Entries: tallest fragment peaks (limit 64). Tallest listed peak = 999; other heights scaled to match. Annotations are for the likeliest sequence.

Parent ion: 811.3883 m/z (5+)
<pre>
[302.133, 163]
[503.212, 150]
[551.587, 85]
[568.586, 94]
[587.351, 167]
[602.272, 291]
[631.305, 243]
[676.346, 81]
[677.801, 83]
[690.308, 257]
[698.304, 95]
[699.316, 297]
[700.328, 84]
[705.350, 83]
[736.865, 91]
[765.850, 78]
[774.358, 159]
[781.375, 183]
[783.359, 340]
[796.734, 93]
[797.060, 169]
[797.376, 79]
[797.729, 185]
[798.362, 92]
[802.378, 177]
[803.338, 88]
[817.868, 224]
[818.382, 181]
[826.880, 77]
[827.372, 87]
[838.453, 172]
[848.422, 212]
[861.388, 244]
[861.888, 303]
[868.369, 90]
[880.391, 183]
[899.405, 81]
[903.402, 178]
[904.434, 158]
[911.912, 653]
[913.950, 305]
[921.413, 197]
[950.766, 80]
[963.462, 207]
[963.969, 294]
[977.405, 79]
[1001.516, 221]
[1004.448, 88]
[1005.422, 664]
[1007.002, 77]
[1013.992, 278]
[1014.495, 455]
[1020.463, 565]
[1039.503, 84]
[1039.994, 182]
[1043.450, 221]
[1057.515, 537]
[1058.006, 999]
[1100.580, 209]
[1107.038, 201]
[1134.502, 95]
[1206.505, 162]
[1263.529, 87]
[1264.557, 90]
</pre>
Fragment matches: b8++ (503.212); b15+++ (551.587); y5 (587.351); b12-H2O++ (690.308); b12++ (699.316); y18+++ (705.350); b14-H2O++ (774.358); b14++ (783.359); b15-H2O++ (817.868); b15++ (826.880); y7 (838.453); y14++ (848.422); b16-H2O++ (861.388); b16-H2O++ iso1 (861.888); b7 (868.369); y15-NH3++ (904.434); b17-H2O++ (911.912); y16++ (963.462); y16++ iso1 (963.969); y8 (1001.516); b8 (1005.422); y17++ (1013.992); y17++ iso1 (1014.495); y18++ (1057.515); y9 (1100.580); y19++ (1107.038)
Sequence: DFHGHHHHPPPTPASSTVSTTEDTEHLVYNHTTRPL [90%]
Chemical formula: C177H258N54O57
Calculated mass: 4051.8950 Da
Mass error: +2.5 ppm
Explained intensity: 51%
Protein match: Kunitz-type protease inhibitor 1 (SPINT1, O43278)
Residues: 494-529
Residues the ladder does not order: D1-H7, P9-T12, P13-A14, S16-T17, T21-E22, D23-L27, N30-H31, T32-L36

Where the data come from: The origin of the sample is Homo sapiens. Conditions of this sample: strain: LoVo. Ion dissociation was performed by HCD.